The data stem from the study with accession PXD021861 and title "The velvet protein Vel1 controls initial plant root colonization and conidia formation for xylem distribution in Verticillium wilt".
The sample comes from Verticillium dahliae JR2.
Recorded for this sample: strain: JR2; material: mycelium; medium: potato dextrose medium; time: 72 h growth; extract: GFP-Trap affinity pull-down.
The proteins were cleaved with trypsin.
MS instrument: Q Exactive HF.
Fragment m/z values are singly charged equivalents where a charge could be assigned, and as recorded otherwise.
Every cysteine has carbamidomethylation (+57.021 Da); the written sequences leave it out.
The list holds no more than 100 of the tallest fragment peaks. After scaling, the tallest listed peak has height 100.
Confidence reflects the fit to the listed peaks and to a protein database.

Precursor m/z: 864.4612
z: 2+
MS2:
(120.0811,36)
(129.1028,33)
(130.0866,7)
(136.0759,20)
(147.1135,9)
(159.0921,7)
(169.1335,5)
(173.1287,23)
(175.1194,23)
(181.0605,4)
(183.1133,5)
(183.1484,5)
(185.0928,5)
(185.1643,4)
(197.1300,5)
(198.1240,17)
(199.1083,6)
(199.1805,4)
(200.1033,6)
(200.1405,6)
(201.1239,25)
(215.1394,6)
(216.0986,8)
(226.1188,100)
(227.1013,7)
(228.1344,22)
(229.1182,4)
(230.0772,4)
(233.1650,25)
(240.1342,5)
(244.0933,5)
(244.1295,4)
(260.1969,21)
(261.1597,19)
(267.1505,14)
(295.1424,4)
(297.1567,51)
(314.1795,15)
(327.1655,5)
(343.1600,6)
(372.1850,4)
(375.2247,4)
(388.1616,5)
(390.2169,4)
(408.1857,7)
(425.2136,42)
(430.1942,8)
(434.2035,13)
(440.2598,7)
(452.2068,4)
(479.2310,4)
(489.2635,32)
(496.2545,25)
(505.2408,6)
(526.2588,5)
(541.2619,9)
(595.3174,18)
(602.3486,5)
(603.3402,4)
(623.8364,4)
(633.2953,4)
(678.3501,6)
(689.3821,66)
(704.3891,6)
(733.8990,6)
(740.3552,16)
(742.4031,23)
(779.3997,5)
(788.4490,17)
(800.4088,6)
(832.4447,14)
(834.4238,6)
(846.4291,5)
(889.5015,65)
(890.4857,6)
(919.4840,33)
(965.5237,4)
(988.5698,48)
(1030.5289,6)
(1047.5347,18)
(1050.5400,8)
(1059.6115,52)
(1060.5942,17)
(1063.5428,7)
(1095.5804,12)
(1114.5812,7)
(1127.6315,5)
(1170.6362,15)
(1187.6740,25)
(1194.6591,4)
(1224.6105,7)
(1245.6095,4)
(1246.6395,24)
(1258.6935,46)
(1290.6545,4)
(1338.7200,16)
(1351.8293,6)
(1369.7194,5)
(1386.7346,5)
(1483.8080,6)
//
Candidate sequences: {"(ac)-TTPQAQAVTVSLNDLK": "99%"}
Modified residues: acetylation on the N-terminus | Theoretical neutral mass: 1726.9101 Da | Backbone bonds with an ion: 14 of 15 | Protein: Clavaminate synthase-like protein (BJF96_g4303, A0A2J8FKN2) | Position in protein: 2-17 | Species: Verticillium dahliae | Observed mass: 1726.908 Da | Residues the ladder does not order: T1-T2
Annotated peaks: 129.1028: y1-18, 130.0866: y1-17, 147.1135: y1, 227.1013: b2-18, 260.1969: y2, 297.1567: internal PQA, 327.1655: internal TPQ, 343.1600: internal LND, 375.2247: y3, 425.2136: internal PQAQ, 430.1942: internal SLND, 452.2068: b4-18, 489.2635: y4, 496.2545: internal PQAQA, 541.2619: b5, 595.3174: internal PQAQAV, 602.3486: y5, 689.3821: y6, 733.8990: y14-17^2, 740.3552: b7, 742.4031: y14^2, 788.4490: y7, 889.5015: y8, 988.5698: y9, 1059.6115: y10, 1170.6362: y11-17, 1187.6740: y11, 1258.6935: y12, 1369.7194: y13-17, 1386.7346: y13, 1483.8080: y14